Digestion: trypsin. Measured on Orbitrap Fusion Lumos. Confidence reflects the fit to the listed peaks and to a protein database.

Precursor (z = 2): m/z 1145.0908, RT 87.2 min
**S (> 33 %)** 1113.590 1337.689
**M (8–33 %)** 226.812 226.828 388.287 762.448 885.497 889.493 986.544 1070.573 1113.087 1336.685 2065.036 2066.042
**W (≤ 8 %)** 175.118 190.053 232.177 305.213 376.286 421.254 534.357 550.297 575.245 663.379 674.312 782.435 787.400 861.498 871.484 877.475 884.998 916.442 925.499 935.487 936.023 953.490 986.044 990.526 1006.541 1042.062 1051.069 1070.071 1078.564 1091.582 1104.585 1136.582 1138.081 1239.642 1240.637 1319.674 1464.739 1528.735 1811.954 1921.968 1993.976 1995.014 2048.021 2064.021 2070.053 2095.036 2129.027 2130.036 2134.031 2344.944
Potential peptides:
#1 [Acetyl]-M[Oxidation]ETTK[TMTpro]PSFQDVLEFVR - high, 99%
Modified residues: acetylation on the N-terminus, oxidation on M1 and a TMTpro tag on K5; Theoretical neutral mass: 2288.1683 Da; Matched intensity: 37%; Bonds covered: 11 of 15; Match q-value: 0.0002; Observed mass: 2288.167 Da
Annotated peaks:
mz,ion
175.118,y1
190.053,b1
305.213,cleaved tag
421.254,y3
550.297,y4
663.379,y5
762.448,y6
877.475,y7
884.998,y12²⁺
889.493,b5-CH4SO
925.499,a5
935.487,b5-H2O
953.490,b5
986.044,y14²⁺
986.544,b6-CH4SO
1113.087,p-CH4SO²⁺
1136.582,p-NH3²⁺
1239.642,y10
1336.685,y11
1337.689,y11 13C